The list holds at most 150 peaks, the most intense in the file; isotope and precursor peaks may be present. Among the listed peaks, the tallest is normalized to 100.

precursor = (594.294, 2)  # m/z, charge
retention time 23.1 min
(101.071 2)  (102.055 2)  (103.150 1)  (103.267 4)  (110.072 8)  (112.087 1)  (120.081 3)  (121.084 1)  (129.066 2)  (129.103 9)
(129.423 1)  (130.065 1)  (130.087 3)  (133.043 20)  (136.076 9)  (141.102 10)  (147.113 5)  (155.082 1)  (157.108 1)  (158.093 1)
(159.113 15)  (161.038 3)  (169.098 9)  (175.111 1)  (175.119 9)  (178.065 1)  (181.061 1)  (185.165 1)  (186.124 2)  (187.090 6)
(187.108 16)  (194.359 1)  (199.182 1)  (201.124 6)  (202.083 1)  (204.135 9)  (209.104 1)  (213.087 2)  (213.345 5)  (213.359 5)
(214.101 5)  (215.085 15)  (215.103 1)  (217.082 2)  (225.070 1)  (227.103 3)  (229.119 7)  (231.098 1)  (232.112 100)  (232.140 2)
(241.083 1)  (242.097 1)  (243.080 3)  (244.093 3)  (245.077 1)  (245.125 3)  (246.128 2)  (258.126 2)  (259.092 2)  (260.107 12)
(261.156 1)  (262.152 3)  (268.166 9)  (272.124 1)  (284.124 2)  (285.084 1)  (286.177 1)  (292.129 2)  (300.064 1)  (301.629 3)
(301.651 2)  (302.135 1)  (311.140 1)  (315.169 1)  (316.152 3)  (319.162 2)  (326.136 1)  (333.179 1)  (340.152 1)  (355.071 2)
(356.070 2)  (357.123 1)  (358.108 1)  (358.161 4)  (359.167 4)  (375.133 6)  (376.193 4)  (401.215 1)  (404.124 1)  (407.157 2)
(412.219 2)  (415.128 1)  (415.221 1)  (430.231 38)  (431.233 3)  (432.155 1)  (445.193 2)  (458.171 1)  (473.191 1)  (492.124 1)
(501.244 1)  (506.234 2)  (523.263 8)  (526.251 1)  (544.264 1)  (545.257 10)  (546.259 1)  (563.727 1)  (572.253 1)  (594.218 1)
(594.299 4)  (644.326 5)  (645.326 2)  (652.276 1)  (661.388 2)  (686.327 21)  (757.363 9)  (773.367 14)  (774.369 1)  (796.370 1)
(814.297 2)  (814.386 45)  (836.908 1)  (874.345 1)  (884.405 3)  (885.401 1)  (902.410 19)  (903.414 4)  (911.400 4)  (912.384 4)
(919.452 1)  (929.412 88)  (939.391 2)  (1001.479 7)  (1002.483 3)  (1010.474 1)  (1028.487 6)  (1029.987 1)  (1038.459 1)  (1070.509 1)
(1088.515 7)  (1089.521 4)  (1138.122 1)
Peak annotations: 147.113 is y1 +K; 204.135 is y2 +G; 333.179 is y3 +E; 430.231 is y4 +P; 545.257 is y5 +D; 644.326 is y6 +V; 773.367 is y7 +E; 902.410 is y8 +E; 1001.479 is y9 +V; 501.244 is y9(2+); 1088.515 is y10 +S; 187.108 is b2 +VS; 286.177 is b3 +V; 415.221 is b4 +E; 544.264 is b5 +E; 129.103 is y1-H2O; 130.087 is y1-NH3; 186.124 is y2-H2O; 315.169 is y3-H2O; 316.152 is y3-NH3; 412.219 is y4-H2O; 884.405 is y8-H2O; 1070.509 is y10-H2O; 169.098 is b2-H2O; 268.166 is b3-H2O; 526.251 is b5-H2O; 159.113 is a2; 284.124 is int. PEG; 340.152 is int. VEE-H2O; 358.161 is int. VEE; 445.193 is int. SVEE; 473.191 is int. EEVD; 102.055 is immonium E; 431.233 is y4 isotope; 546.259 is y5 isotope; 645.326 is y6 isotope; 774.369 is y7 isotope; 885.401 is y8-H2O isotope; 903.414 is y8 isotope; 1002.483 is y9 isotope; 1089.521 is y10 isotope
Putative peptide: VSVEEVDPEGK (prob. 0.99)
Formula: C50H82N12O21 | Theoretical neutral mass: 1186.5717 Da | Matched intensity: 30% | Bond coverage: 10 of 10 | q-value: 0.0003 | Measured neutral mass: 1186.573 Da | Stretches of unproven order: none

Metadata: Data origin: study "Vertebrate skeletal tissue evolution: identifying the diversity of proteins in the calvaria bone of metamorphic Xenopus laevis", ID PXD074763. Sample origin: Xenopus laevis. Proteolytic enzyme: trypsin. Note that the data were acquired on Q Exactive HF-X with HCD fragmentation.